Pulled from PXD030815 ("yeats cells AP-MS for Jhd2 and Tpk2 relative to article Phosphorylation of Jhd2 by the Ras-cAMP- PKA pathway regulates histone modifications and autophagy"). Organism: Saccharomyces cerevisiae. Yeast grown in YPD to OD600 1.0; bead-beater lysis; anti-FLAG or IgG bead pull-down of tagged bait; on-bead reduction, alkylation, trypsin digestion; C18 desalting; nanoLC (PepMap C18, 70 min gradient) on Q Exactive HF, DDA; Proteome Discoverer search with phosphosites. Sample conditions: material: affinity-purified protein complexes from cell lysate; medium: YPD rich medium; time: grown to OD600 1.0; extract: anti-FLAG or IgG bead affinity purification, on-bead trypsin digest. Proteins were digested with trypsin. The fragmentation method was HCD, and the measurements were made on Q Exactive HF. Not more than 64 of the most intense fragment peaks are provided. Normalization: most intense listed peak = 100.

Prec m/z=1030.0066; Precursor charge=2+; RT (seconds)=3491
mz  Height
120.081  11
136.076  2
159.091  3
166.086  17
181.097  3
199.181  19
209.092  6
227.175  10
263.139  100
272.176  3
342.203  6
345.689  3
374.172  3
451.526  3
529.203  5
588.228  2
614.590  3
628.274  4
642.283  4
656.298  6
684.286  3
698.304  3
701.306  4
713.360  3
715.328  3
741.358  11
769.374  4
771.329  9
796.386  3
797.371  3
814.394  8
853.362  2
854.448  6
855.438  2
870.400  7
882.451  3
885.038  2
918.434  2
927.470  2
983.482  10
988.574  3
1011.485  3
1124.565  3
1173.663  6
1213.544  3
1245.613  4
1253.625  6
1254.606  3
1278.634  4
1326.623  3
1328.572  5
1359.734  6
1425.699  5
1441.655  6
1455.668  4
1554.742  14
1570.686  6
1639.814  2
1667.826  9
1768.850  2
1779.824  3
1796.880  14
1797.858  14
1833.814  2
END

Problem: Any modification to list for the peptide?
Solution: None.

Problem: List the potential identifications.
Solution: {"ILDSDGNVLVDHFEIEPF": "secure"}

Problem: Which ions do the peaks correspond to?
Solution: 166.09 (y(1)) | 263.14 (y(2)) | 918.43 (y(7)) | 1245.61 (y(10)) | 227.18 (b(2)) | 342.20 (b(3)) | 715.33 (b(7)) | 814.39 (b(8)) | 927.47 (b(9)) | 1278.63 (b(12)) | 1425.70 (b(13)) | 713.36 (b(13)++) | 1554.74 (b(14)) | 1667.83 (b(15)) | 1796.88 (b(16)) | 374.17 (y(3)-H2O) | 698.30 (b(7)-NH3) | 796.39 (b(8)-H2O) | 797.37 (b(8)-NH3) | 199.18 (a(2)) | 529.20 (int DHFE) | 120.08 (imm. F)

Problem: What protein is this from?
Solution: 3-isopropylmalate dehydratase (LEU1, P07264), residues 697 to 714.